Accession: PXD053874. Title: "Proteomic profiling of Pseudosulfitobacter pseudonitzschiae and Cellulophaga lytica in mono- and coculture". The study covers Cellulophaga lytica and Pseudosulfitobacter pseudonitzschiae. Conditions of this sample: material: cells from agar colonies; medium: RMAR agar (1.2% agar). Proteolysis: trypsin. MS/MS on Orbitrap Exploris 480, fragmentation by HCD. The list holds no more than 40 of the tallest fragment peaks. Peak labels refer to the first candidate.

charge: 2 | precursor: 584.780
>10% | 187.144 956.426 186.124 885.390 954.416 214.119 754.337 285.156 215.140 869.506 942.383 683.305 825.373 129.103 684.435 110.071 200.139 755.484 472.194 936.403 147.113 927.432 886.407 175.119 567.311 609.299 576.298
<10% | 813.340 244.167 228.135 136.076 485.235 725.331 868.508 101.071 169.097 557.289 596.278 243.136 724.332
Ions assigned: y1 (147.11) | y5 (609.30) | y6 (724.33) | y7 (825.37) | y8 (954.42) | b2 (215.14) | y1-H2O (129.10) | y2-H2O (200.14) | y8-H2O (936.40) | a2 (187.14) | Imm-Y (136.08)
Proposed peptide: TIETDYNNAK
Probability correct: 0.99
Mods: none; Formula: C49H77N13O20; Observed mass: 1167.545 Da